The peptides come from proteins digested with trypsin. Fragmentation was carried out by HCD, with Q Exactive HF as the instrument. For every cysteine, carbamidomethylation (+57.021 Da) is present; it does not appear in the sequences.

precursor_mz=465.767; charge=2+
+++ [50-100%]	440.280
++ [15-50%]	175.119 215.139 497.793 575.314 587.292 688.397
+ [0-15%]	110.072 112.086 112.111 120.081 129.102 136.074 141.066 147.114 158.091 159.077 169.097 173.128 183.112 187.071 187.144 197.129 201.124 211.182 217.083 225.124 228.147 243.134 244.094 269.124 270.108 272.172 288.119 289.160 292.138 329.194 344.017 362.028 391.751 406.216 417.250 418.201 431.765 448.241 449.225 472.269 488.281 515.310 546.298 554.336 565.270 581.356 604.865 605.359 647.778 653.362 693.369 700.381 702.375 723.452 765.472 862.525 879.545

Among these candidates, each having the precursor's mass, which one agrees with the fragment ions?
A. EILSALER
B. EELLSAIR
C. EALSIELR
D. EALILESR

A, namely EILSALER.

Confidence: 98%
Peak labels: 575.314 (y5), 688.397 (y6), 215.139 (a2), 175.119 (y1), 488.281 (y4), 243.134 (b2), 158.091 (y1-NH3), 225.124 (b2-H2O), 112.086 (imm R-NH3)
Probable co-eluting peptide: RAPFDLFENRK/3 at m/z 464.92, with 147.114 (y1), 228.147 (b2), 472.269 (b4), 546.298 (y4), 587.292 (b5), 693.369 (y5), 700.381 (b6)